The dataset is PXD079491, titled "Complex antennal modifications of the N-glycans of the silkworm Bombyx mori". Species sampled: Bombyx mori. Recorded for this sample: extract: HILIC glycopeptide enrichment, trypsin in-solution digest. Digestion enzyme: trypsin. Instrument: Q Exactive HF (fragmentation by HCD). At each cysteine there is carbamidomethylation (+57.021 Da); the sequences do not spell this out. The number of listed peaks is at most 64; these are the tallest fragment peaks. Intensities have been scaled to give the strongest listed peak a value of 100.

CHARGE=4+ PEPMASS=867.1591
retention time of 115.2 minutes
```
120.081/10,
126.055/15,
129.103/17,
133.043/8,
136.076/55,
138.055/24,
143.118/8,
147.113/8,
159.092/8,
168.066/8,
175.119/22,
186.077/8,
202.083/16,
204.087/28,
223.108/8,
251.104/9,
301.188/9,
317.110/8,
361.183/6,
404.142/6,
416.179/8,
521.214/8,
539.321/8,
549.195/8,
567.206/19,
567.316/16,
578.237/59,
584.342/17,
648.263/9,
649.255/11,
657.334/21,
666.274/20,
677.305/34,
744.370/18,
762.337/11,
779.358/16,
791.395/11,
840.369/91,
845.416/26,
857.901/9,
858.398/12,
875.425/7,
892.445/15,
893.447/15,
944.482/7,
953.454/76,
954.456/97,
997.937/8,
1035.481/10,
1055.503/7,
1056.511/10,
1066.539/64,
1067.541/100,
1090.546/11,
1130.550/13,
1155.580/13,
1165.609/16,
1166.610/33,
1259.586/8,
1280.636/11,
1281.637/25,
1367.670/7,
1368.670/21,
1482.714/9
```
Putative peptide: YTCVATNVHGTDETSCVVIVEGEVTSPEQQR 90%
Modifications: only the fixed ones
Calculated monoisotopic mass: 3464.5824 Da
Precursor mass error: +7.2 ppm
Explained intensity: 14%
Bonds covered: 8 of 30
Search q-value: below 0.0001
Neutral mass: 3464.607 Da
Residues the ladder does not order: Y1-V18, I19-V20, G22-E23, P27-Q30
Annotated peaks: 133.043 [imm. C(cam)], 136.076 [imm. Y], 175.119 [y_1], 657.334 [y_5], 744.370 [y_6], 845.416 [y_7], 944.482 [y_8], 997.937 [b_18(2+)], 1130.550 [y_10], 1259.586 [y_11]
Probably mixed in: YSNSDVIIYVGCGER (2+, m/z 866.41): 251.104 [b_2], 361.183 [y_3], 521.214 [y_4], 567.206 [b_5], 578.237 [y_5], 666.274 [b_6], 677.305 [y_6], 779.358 [b_7], 840.369 [y_7], 892.445 [b_8], 953.454 [y_8], 1055.503 [b_9], 1066.539 [y_9], 1165.609 [y_10], 1280.636 [y_11], 1367.670 [y_12]